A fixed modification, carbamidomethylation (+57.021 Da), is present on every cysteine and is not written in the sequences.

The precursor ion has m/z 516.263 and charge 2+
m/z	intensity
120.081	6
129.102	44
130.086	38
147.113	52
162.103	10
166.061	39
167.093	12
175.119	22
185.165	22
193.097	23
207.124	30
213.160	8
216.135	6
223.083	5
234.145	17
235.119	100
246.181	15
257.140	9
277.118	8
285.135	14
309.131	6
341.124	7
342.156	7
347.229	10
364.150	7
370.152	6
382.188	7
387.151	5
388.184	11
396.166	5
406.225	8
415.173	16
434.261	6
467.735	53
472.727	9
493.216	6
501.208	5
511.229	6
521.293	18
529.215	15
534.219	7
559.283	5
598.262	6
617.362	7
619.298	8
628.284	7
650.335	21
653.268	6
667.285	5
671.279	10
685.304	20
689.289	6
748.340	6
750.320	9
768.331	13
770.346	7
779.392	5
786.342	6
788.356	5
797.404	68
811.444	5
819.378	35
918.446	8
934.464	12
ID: PHFESSTVK
Chance of being right: 99%
Molecular formula: C46H70N12O15
Calculated mass: 1030.5084 Da
Source protein: Band 4.1-like protein 3 (EPB41L3, Q9Y2J2)
Position in protein: 944-952
Organism: Homo sapiens
Assigned peaks: 120.081 -> Imm-F; 129.102 -> y1-H2O; 130.086 -> y1-NH3; 147.113 -> y1; 207.124 -> a2; 235.119 -> b2; 246.181 -> y2; 257.140 -> internal HF-CO; 277.118 -> internal FE; 285.135 -> internal HF; 347.229 -> y3; 364.150 -> internal FES; 382.188 -> b3; 434.261 -> y4; 467.735 -> y8 2+; 493.216 -> b4-H2O; 501.208 -> internal HFES; 511.229 -> b4; 521.293 -> y5; 598.262 -> b5; 650.335 -> y6; 667.285 -> b6-H2O; 768.331 -> b7-H2O; 779.392 -> y7-H2O; 786.342 -> b7; 797.404 -> y7; 934.464 -> y8

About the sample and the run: Organism of origin: Homo sapiens. Experimental condition: clinical group: histologically normal; time: fetal; material: brain; extract: basic reversed-phase peptide fractionation; method: basic reversed-phase fractionation, LTQ Orbitrap Elite; fraction: 19. The sample was digested using trypsin. The experiment used HCD for fragmentation.